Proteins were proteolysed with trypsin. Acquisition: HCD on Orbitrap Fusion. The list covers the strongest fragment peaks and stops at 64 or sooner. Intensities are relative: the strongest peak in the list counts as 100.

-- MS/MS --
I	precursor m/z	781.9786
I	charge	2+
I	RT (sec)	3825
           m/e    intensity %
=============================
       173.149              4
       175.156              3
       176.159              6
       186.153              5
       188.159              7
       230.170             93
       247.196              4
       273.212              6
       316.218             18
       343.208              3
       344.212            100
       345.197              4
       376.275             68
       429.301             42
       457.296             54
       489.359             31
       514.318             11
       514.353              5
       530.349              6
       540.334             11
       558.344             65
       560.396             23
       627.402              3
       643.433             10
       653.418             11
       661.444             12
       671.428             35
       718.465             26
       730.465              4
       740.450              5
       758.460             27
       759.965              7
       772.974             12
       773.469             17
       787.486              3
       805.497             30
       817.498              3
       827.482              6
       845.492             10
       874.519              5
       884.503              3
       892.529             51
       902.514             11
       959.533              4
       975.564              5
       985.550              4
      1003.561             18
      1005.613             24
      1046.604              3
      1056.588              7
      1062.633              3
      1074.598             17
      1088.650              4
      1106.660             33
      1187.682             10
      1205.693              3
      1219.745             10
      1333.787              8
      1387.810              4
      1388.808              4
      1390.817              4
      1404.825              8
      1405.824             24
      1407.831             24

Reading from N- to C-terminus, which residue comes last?
K, that is, lysine.

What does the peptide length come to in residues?
A total of 11 residues.

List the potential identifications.
[TMT6plex]-NITLSSGTALK[TMT6plex] (high, 99%)

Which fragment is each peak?
b1 at 344.21, whole tag at 230.17, y1 at 376.28, b3 at 558.34, b2 at 457.30, y7 at 892.53, a2 at 429.30, b4 at 671.43, y9 at 1106.66, y2 at 489.36, y6 at 805.50, b5 at 758.46, y5 at 718.47, y8 at 1005.61, y3 at 560.40, a1 at 316.22, b8 at 1003.56, b9 at 1074.60, parent-17^2+ at 773.47, y4 at 661.44, parent-18^2+ at 772.97, b3-18 at 540.33, b7 at 902.51, b4-18 at 653.42, y4-18 at 643.43, b6 at 845.49, y10 at 1219.75, b10 at 1187.68, b9-18 at 1056.59, b6-18 at 827.48, a3 at 530.35, b5-18 at 740.45, a8 at 975.56, y7-18 at 874.52, a5 at 730.47, b8-18 at 985.55, y9-18 at 1088.65, b7-18 at 884.50, a6 at 817.50, y6-18 at 787.49, a9 at 1046.60

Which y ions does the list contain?
y1, y2, y3, y4, y5, y6, y7, y8, y9 and y10.